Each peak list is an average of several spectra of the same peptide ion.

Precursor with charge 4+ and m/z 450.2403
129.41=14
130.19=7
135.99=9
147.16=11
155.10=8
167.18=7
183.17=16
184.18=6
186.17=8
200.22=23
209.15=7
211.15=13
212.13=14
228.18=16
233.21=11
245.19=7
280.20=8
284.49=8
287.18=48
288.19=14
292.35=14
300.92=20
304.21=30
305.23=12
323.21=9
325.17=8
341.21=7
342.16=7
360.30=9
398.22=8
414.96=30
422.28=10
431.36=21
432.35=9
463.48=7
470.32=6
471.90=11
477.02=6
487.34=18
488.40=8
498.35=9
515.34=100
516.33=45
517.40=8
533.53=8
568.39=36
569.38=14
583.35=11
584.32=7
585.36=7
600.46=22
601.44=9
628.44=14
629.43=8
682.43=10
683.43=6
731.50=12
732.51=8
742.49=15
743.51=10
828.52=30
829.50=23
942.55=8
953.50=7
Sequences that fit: {"FRPN(deam)ININPYHANVK": "55%", "FRPNIN(deam)INPYHANVK": "25%", "FRPNININ(deam)PYHANVK": "15%"}
Fragment annotation under the best match:
129.41=14 = ?
130.19=7 = ?
135.99=9 = Imm-Y
147.16=11 = y1
155.10=8 = ?
167.18=7 = ?
183.17=16 = ?
184.18=6 = ?
186.17=8 = ?
200.22=23 = ?
209.15=7 = ?
211.15=13 = ?
212.13=14 = ?
228.18=16 = ?
233.21=11 = ?
245.19=7 = ?
280.20=8 = ?
284.49=8 = ?
287.18=48 = b2-NH3
288.19=14 = ?
292.35=14 = ?
300.92=20 = ?
304.21=30 = b2
305.23=12 = ?
323.21=9 = ?
325.17=8 = ?
341.21=7 = ?
342.16=7 = ?
360.30=9 = y3
398.22=8 = ?
414.96=30 = y7(2+)
422.28=10 = ?
431.36=21 = y4
432.35=9 = ?
463.48=7 = ?
470.32=6 = ?
471.90=11 = y8(2+)
477.02=6 = ?
487.34=18 = ?
488.40=8 = ?
498.35=9 = b4-H2O
515.34=100 = ?
516.33=45 = ?
517.40=8 = ?
533.53=8 = ?
568.39=36 = y5
569.38=14 = y5 iso1
583.35=11 = ?
584.32=7 = ?
585.36=7 = ?
600.46=22 = ?
601.44=9 = ?
628.44=14 = ?
629.43=8 = ?
682.43=10 = ?
683.43=6 = ?
731.50=12 = y6
732.51=8 = y6 iso1
742.49=15 = ?
743.51=10 = ?
828.52=30 = y7
829.50=23 = ?
942.55=8 = y8
953.50=7 = b8-NH3

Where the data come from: The sample was taken from Zea mays. Ions fragmented via HCD. The fragment scans are low resolution (about ±0.5 m/z).